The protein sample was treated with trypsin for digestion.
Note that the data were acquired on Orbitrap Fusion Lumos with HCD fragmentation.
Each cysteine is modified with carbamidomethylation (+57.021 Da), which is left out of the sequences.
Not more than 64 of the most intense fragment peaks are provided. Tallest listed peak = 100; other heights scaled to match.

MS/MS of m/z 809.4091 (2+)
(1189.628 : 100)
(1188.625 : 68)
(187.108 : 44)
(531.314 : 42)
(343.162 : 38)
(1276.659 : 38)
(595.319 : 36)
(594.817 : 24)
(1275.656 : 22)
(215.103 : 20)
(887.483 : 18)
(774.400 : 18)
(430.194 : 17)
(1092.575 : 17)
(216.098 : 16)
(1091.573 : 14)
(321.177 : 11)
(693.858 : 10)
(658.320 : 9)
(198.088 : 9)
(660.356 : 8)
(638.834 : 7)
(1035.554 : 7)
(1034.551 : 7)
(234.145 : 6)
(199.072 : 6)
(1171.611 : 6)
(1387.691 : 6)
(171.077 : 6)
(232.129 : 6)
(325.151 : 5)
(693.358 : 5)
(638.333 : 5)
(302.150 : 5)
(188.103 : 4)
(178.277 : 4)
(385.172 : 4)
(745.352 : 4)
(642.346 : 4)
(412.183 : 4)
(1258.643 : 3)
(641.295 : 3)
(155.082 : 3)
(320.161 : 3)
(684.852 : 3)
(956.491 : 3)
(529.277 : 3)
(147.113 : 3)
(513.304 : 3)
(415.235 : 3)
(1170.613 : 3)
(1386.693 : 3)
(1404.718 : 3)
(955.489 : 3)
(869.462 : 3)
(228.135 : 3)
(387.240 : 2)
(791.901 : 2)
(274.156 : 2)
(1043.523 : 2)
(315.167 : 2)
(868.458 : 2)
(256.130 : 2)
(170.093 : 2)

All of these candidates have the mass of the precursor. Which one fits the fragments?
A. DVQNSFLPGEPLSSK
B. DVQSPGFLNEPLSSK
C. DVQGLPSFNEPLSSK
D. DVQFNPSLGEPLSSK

B (DVQSPGFLNEPLSSK).

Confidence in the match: almost certain, 99%
Fragment ions:
* 147.113 = y1
* 155.082 = internal PG
* 187.108 = a2
* 188.103 = internal QS-CO
* 198.088 = internal QS-H2O
* 215.103 = b2
* 216.098 = internal QS
* 228.135 = internal VQ
* 234.145 = y2
* 302.150 = internal PGF
* 315.167 = a3
* 321.177 = y3
* 325.151 = b3-H2O
* 343.162 = b3
* 412.183 = b4-H2O
* 415.235 = internal PGFL
* 430.194 = b4
* 513.304 = y5-H2O
* 529.277 = internal PGFLN
* 531.314 = y5
* 594.817 = y11++
* 638.333 = y12++
* 638.834 = y12++ 13C
* 642.346 = y6-H2O
* 658.320 = internal PGFLNE
* 660.356 = y6
* 693.358 = y13-H2O++
* 774.400 = y7
* 887.483 = y8
* 1034.551 = y9
* 1035.554 = y9 13C
* 1091.573 = y10
* 1092.575 = y10 13C
* 1170.613 = y11-H2O
* 1188.625 = y11
* 1189.628 = y11 13C
* 1258.643 = y12-NH3
* 1275.656 = y12
* 1386.693 = y13-NH3